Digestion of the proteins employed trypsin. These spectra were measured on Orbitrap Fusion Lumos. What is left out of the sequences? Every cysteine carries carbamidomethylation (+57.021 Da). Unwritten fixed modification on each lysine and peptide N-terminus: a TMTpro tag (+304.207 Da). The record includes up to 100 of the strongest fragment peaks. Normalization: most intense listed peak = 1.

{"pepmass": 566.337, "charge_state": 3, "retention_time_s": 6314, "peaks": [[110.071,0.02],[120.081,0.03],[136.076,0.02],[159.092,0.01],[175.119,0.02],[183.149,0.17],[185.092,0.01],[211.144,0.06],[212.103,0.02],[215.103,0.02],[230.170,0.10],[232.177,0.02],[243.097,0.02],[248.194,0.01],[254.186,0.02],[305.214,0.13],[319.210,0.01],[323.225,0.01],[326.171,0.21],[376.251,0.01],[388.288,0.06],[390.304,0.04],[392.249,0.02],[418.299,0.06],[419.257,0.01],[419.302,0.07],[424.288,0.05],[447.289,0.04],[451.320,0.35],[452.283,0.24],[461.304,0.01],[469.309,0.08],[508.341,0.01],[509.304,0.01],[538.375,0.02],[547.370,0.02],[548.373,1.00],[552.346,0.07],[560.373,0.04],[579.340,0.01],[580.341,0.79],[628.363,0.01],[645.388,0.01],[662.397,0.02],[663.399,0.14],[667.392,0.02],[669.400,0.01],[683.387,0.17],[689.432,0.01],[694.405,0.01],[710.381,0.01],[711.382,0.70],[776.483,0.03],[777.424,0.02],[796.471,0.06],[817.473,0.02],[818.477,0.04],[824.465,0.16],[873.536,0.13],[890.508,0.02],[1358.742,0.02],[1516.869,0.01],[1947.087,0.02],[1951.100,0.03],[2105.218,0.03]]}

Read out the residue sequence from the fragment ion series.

Since the precursor at m/z 566.337 has charge 3+, its neutral mass is 1695.989 Da.

y series, C-terminal residue first, counted from water plus a proton (19.018):
y1 451.320: +432.302 = K(+304.21)
y2 548.373: +97.053 = P
y3 663.399: +115.026 = D
y4 776.483: +113.084 = L/I
y5 873.536: +97.053 = P
What remains between the final y ion and the whole peptide (MH+)? 823.46 = an unread stretch

The b ladder begins at 1.007 (a proton) and is read from the N-terminus:
b1 452.283: +451.276 = F with the terminal +304.21
b2 580.341: +128.058 = Q
b3 711.382: +131.041 = M
b4 824.465: +113.083 = L/I

The sequence assigned to this spectrum is FQMIPLDPK, and its computed mass is 1695.988 Da. Telling L from I takes more than these masses.

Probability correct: 99%
Annotated peaks: 451.320: y(1) | 548.373: y(2) | 663.399: y(3) | 776.483: y(4) | 873.536: y(5) | 452.283: b(1) | 580.341: b(2) | 711.382: b(3) | 824.465: b(4) | 645.388: y(3)-H2O | 424.288: a(1) | 552.346: a(2) | 683.387: a(3) | 796.471: a(4) | 183.149: internal IP-CO | 211.144: internal IP | 326.171: internal PLD | 120.081: F immonium | 305.214: cleaved tag